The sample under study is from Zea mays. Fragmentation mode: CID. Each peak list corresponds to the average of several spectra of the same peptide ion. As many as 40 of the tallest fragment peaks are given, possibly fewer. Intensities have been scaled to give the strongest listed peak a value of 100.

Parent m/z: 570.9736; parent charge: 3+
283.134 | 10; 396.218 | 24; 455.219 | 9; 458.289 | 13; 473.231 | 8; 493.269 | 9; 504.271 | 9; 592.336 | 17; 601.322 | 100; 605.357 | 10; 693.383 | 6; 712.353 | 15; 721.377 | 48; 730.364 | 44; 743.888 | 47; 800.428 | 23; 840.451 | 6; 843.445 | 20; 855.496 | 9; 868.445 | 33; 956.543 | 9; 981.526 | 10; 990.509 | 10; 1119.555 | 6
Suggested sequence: PGQLPVEFLEPSAAQK
Confidence in the match: high, 99%
Calculated mass: 1709.8988 Da
Share of listed intensity explained: 78%
Cleavages seen: 9 of 15
Order not fixed by the main ion series: P1-Q3, S12-K16
Fragment assignments: 504.271 (y5), 601.322 (y6), 730.364 (y7), 843.445 (y8), 990.509 (y9), 1119.555 (y10), 283.134 (b3), 396.218 (b4), 493.269 (b5), 592.336 (b6), 721.377 (b7), 868.445 (b8), 981.526 (b9), 712.353 (y7-H2O), 693.383 (a7), 840.451 (a8), 455.219 (PSAAQ internal), 473.231 (PVEF internal)